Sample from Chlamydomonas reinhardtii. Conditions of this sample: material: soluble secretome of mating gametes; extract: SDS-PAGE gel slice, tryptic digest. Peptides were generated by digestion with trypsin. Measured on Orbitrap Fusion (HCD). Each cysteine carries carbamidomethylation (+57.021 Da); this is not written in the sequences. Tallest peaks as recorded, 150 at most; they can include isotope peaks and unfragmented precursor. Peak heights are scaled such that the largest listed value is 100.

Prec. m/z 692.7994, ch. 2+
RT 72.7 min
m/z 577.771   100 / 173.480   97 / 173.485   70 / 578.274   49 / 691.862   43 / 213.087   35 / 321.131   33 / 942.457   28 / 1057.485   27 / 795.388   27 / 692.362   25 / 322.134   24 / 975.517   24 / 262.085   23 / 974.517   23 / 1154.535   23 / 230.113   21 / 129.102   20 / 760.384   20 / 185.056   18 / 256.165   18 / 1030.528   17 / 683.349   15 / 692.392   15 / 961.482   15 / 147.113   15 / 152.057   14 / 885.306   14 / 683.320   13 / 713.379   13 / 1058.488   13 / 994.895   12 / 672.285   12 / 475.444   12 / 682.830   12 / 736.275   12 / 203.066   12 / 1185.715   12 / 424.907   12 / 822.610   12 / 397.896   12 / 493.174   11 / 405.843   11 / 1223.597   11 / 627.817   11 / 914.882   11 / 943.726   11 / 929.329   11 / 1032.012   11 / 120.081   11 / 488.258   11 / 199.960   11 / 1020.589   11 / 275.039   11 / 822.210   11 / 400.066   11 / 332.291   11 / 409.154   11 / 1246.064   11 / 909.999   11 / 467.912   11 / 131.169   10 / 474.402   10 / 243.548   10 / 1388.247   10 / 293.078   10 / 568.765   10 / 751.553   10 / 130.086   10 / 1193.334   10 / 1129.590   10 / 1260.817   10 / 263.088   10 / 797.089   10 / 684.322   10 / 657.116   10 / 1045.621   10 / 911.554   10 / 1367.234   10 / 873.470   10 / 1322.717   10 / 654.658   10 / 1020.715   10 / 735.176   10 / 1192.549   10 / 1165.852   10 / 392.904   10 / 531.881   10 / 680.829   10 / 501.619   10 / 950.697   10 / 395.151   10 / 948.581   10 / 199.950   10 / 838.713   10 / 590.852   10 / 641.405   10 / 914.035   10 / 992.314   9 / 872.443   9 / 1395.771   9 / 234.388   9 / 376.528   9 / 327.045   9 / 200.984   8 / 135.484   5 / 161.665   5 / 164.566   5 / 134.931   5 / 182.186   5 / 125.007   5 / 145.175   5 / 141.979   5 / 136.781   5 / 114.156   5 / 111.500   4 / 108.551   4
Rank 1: DDPDFTW[+31.9898]ETVK, probability 80%
Measured neutral mass: 1383.584 Da
Annotated peaks: 577.77 y9²⁺ | 578.27 y9²⁺+i | 942.46 y7 | 1057.49 y8 | 795.39 y6 | 1154.54 y9 | 129.10 y1-H2O | 147.11 y1 | 1058.49 y8+i | 203.07 a2 | 120.08 immonium F | 568.77 y9-H2O²⁺ | 130.09 y1-NH3